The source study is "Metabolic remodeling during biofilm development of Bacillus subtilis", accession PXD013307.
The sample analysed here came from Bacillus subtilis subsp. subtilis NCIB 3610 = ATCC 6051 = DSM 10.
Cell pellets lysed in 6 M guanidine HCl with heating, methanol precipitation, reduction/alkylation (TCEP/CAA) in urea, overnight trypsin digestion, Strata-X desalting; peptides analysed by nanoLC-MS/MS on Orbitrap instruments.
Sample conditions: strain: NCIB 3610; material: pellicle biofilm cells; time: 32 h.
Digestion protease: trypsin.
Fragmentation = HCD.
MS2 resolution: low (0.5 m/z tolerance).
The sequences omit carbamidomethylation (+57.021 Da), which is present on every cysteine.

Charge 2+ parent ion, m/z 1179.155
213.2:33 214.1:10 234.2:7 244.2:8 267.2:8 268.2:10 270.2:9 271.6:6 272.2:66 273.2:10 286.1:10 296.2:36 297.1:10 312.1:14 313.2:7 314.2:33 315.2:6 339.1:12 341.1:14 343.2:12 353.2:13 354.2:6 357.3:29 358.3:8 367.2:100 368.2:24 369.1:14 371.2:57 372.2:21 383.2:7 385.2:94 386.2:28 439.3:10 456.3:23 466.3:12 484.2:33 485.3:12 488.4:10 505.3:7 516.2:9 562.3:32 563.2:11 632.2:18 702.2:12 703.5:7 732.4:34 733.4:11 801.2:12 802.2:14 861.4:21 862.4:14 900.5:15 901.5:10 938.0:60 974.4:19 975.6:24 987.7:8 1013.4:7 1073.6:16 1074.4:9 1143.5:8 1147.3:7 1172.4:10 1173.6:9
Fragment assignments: b2 at 213.2; y2 at 234.2; a3 at 286.1; b3-H2O at 296.2; b3 at 314.2; a4 at 357.3; b4-H2O at 367.2; b4-H2O iso1 at 368.2; b4 at 385.2; b4 iso1 at 386.2; a5 at 456.3; b5-H2O at 466.3; b5 at 484.2; b5 iso1 at 485.3; y5 at 505.3; y6 at 562.3; y8 at 732.4; y8 iso1 at 733.4; y9 at 861.4; y9 iso1 at 862.4; y19++ at 938.0; y10 at 974.4; y11 at 1073.6; y11 iso1 at 1074.4
Candidates, best first:
  VITAVPVDGFGEVVIEGIGGTISK	0.99
Modified residues: none; Theoretical neutral mass: 2356.2890 Da; Share of listed intensity explained: 57%; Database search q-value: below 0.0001; From protein: Membrane protein NfeD2 (nfeD2, O32077); Location: 117-140; Observed mass: 2356.295 Da